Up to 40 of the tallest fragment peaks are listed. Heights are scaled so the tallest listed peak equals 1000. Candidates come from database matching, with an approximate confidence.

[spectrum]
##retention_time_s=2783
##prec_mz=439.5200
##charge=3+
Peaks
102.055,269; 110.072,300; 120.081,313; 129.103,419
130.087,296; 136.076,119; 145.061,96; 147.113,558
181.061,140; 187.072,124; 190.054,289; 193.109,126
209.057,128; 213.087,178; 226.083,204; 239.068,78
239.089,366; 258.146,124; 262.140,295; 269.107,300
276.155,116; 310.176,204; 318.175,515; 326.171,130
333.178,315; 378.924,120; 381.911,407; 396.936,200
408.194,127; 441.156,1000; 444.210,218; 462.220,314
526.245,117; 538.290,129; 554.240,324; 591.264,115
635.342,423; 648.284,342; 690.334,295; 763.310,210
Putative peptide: HMGDLN(deam)GEEADK
Probability: 0.99
Other contenders: n/a
Elemental formula: C52H81N15O23S
Theoretical neutral mass: 1315.5350 Da
Precursor mass error: +2.4 ppm
Explained intensity: 53%
Bonds covered: 9 of 11
Protein: Midasin (MDN1, Q9NU22)
Organism: Homo sapiens
Neutral mass: 1315.538 Da
Stretches of unproven order: H1-M2, G3-D4
Ion assignments:
102.06,Imm-E
110.07,Imm-H
129.10,y_1-H2O
130.09,y_1-NH3
147.11,y_1
187.07,int GE
262.14,y_2
269.11,b_2
333.18,y_3
441.16,b_4
444.21,y_4-H2O
462.22,y_4
526.25,a_5
554.24,b_5
591.26,y_5
648.28,y_6
763.31,y_7

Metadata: This one is from Homo sapiens. Conditions of this sample: material: colorectal tissue, microdissected cells (FFPE); clinical group: adenoma. The digest was prepared with trypsin. The technique used to fragment the peptides was HCD.